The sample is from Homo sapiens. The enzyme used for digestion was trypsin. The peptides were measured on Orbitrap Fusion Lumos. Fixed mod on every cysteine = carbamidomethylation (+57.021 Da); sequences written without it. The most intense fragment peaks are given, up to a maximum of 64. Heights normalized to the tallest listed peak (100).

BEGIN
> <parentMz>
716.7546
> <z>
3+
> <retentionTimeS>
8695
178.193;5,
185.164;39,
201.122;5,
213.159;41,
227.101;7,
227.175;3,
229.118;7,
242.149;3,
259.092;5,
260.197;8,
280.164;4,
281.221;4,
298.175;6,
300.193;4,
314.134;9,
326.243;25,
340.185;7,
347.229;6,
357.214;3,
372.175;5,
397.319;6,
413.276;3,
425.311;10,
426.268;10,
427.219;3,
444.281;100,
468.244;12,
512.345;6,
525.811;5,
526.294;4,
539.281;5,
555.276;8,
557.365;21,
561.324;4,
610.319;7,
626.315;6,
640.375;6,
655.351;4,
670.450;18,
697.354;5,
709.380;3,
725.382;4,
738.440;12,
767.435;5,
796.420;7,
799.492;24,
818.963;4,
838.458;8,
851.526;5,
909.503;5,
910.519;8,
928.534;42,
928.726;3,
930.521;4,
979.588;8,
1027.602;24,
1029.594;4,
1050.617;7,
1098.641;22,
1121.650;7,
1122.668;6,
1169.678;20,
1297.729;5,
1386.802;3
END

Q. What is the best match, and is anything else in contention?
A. VLLVSPELQAAVEEILPSLK (0.99)

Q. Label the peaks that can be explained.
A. 260.197 [y2], 347.229 [y3], 444.281 [y4], 557.365 [y5], 670.450 [y6], 799.492 [y7], 928.534 [y8], 1027.602 [y9], 1098.641 [y10], 1169.678 [y11], 1297.729 [y12], 818.963 [y15(2+)], 213.159 [b2], 326.243 [b3], 425.311 [b4], 512.345 [b5], 738.440 [b7], 851.526 [b8], 979.588 [b9], 1050.617 [b10], 1121.650 [b11], 426.268 [y4-18], 910.519 [y8-18], 185.164 [a2], 397.319 [a4], 201.122 [int SL], 227.101 [int PE], 227.175 [int LL], 229.118 [int VE], 242.149 [int LQ], 259.092 [int EE], 280.164 [int LPS-18], 298.175 [int LPS], 300.193 [int LVS], 314.134 [int SPE], 340.185 [int PEL], 372.175 [int EEI], 413.276 [int LLVS], 427.219 [int SPEL], 468.244 [int PELQ], 539.281 [int PELQA], 610.319 [int PELQAA]